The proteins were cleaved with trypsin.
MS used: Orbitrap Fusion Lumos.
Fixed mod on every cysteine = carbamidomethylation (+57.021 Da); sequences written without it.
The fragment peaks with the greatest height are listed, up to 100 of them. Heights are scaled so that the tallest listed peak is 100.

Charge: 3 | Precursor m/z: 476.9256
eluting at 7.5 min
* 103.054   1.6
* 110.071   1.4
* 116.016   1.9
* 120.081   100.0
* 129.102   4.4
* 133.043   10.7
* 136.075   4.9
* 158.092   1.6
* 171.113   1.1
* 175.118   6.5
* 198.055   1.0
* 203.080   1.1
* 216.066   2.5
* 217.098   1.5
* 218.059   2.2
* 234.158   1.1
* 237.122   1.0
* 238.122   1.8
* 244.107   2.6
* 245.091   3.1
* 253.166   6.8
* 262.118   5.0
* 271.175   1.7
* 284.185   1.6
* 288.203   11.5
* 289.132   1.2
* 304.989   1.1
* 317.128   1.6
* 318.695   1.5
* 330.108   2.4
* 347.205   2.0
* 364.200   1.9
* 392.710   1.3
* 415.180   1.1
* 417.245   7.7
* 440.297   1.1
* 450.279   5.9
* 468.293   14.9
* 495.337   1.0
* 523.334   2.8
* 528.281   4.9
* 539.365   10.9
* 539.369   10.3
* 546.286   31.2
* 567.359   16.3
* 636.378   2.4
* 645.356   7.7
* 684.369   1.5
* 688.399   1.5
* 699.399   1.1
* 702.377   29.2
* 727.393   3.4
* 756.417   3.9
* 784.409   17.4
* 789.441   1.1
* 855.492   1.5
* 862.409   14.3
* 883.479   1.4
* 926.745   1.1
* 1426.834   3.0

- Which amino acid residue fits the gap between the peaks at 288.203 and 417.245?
  Between the peaks lies a gap of 129.042, matching glutamate (E), for which the residue mass is 129.043.

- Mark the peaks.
  y1: 175.118
y2: 288.203
y3: 417.245
y4: 546.286
y5: 645.356
y6: 702.377
y7: 862.409
b4: 468.293
b5: 567.359
b5²⁺: 284.185
b6: 727.393
b6²⁺: 364.200
b7: 784.409
b7²⁺: 392.710
b8: 883.479
y1-NH3: 158.092
y2-NH3: 271.175
y4-H2O: 528.281
y6-H2O: 684.369
b2-NH3: 253.166
b4-H2O: 450.279
a4: 440.297
a5: 539.365
a6: 699.399
a7: 756.417
a8: 855.492
int(CG): 218.059
int(VCG): 317.128
int(GVEE): 415.180
Imm-C(cam): 133.043

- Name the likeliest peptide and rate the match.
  {"LRPTVCGVEELR": "confident, 99%"}

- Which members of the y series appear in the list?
  y1, y2, y3, y4, y5, y6 and y7.